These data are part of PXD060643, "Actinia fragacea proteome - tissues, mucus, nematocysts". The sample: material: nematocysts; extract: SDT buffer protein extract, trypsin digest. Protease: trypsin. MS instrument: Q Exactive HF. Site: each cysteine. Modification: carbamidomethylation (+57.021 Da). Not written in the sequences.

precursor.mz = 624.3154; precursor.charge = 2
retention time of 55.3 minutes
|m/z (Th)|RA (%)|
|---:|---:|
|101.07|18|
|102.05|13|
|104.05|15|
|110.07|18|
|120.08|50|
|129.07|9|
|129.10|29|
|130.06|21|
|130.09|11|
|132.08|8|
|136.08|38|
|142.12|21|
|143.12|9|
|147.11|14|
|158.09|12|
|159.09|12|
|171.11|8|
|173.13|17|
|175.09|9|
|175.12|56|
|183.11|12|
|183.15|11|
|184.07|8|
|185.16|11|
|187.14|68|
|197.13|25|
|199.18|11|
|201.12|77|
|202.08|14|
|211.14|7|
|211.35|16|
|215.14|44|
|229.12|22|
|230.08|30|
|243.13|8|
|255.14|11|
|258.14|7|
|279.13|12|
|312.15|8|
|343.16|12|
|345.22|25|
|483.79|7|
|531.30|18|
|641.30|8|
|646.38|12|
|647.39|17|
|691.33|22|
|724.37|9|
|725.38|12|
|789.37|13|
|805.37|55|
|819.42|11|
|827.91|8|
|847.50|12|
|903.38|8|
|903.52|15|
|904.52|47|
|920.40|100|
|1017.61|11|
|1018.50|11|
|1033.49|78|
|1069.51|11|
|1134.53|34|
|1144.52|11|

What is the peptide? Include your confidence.
LTLDNCWGIR - very high

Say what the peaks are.
y1: 175.12
y3: 345.22
y4: 531.30
y5: 691.33
y6: 805.37
y7: 920.40
y8: 1033.49
y9: 1134.53
b2: 215.14
y1-NH3: 158.09
y7-NH3: 903.38
b2-H2O: 197.13
a2: 187.14
internal GI-CO: 143.12
internal GI: 171.11
internal LD-CO: 201.12
internal DN-CO: 202.08
internal LD: 229.12
internal DN: 230.08
internal LDN: 343.16
Imm-W: 159.09

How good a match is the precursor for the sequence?
The computed m/z is 624.3137; the error is therefore +2.7 ppm.